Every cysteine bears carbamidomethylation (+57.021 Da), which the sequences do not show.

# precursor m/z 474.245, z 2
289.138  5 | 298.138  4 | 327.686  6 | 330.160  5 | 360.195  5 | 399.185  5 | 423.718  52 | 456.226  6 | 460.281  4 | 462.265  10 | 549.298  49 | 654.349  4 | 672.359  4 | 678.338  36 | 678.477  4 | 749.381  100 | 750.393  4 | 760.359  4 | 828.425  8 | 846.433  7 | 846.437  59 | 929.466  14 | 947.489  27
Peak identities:
298.14 internal PAE
399.19 b4
423.72 y8++
462.27 y4
549.30 y5
678.34 y6
749.38 y7
828.43 y8-H2O
846.43 y8
First choice: TPAESSSLR (high, 99%)
Modifications: none; Formula: C38H66N12O16; Theoretical neutral mass: 946.4720 Da; Explained intensity: 64%; Bonds covered: 5 of 8; Observed mass: 946.475 Da

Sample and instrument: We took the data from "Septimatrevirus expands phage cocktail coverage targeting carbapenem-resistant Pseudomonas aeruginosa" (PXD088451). The peptides result from digestion with trypsin. Which instrument? timsTOF HT.